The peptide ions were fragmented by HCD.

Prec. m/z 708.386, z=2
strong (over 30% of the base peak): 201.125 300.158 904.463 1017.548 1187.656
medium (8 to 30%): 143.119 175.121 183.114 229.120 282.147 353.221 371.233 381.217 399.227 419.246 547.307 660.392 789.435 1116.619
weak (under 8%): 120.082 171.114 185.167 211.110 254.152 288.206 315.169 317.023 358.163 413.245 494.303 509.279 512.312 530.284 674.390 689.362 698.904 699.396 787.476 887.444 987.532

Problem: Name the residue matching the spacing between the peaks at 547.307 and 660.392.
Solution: Here the gap is 113.085, a match for leucine or isoleucine (L/I) with its residue mass of 113.084.

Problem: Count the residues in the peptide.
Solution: Number of residues: 12.

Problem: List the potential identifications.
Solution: EVAVIDEIQMIR
Match probability: 0.99

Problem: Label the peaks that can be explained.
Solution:
143.119 → int. VA-28
171.114 → int. VA
175.121 → y(1)
201.125 → a(2)
211.110 → b(2)-18
229.120 → b(2)
282.147 → b(3)-18
288.206 → y(2)
300.158 → b(3)
358.163 → int. IDE
371.233 → a(4)
381.217 → b(4)-18
399.227 → b(4)
419.246 → y(3)
494.303 → b(5)-18
509.279 → y(8)^2
512.312 → b(5)
530.284 → y(4)-17
547.307 → y(4)
660.392 → y(5)
789.435 → y(6)
887.444 → y(7)-17
904.463 → y(7)
1017.548 → y(8)
1116.619 → y(9)
1187.656 → y(10)

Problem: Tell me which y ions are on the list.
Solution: y1, y2, y3, y4, y5, y6, y7, y8, y9 and y10.

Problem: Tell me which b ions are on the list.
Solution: b2, b3, b4 and b5.

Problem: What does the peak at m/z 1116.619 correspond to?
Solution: That peak, m/z 1116.619, is y(9): the last 9 residues (VIDEIQMIR), charge 1+.

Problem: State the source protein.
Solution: ATP-dependent RNA helicase SUPV3L1, mitochondrial (SUPV3L1, Q8IYB8), residues 286 to 297.